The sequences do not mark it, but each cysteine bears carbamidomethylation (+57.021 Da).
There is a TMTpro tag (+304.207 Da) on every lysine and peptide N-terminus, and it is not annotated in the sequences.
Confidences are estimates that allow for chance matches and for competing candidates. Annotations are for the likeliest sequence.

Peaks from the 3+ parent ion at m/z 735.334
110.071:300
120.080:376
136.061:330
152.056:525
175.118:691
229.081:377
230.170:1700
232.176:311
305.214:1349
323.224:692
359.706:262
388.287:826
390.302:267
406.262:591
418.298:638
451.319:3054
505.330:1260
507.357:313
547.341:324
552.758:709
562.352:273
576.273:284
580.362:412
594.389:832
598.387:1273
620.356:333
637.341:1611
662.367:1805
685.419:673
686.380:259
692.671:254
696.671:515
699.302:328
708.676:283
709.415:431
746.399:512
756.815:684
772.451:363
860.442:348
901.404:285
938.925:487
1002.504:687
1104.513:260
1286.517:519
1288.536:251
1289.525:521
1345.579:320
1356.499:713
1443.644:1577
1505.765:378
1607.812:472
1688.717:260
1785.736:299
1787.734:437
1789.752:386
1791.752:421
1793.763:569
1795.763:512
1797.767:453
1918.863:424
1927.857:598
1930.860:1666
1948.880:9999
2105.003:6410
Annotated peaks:
y1 451.32
y2 598.39
y3 685.42
y4 772.45
y6 1002.50
b1 406.26
b2 505.33
b3 620.36
b5-H3PO4 746.40
b6-H3PO4 860.44
b8-H3PO4 1104.51
imm F 120.08
intact tag 305.21
Top candidate: TVDS(ph)GNEDDDSSFK
Estimated confidence: high, 99%
Chemical formula: C76[13C]14H141N18[15N]4O39P | Monoisotopic mass: 2202.9815 Da | Intensity explained: 20% | Bonds covered: 8 of 13 | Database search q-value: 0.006 | From protein: Eukaryotic translation initiation factor 5B (Eif5b, Q05D44) | Peptide ends: one end was not made by the enzyme | Order not shown by the fragments: S4-D8

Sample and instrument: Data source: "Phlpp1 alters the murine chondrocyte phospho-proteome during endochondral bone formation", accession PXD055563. The analysed material came from Mus musculus. Sample details: material: chondrocytes; extract: phosphopeptide enriched (Fe-NTA); fraction: 08. Proteins were subjected to digestion with trypsin. The experiment used Orbitrap Fusion Lumos as its mass spectrometer.